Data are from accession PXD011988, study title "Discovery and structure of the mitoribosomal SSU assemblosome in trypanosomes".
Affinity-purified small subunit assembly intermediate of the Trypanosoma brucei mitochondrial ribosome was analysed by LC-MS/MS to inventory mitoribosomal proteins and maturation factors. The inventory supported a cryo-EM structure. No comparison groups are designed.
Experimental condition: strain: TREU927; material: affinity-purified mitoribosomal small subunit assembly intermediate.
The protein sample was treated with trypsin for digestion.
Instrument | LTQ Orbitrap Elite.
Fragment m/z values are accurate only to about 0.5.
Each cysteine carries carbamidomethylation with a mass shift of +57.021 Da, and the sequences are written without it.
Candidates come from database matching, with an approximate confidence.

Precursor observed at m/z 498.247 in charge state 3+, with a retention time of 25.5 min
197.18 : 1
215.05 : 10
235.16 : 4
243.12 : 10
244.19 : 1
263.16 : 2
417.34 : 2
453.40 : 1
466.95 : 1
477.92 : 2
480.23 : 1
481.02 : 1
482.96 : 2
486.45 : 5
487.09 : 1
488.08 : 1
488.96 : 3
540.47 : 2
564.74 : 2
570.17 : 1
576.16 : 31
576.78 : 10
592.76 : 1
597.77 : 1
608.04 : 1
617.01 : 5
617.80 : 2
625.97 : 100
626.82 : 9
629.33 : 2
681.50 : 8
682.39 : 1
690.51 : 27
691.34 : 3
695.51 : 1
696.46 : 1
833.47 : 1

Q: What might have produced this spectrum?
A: LEGNFVHSTMVMK [0.99]

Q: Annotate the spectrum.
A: 417.34 is y7(2+); 540.47 is y9(2+); 625.97 is y11(2+); 690.51 is y12(2+); 243.12 is b2; 617.01 is y11-H2O(2+); 681.50 is y12-H2O(2+); 215.05 is a2

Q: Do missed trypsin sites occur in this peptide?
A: Missed sites: 0.

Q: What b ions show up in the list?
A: b2.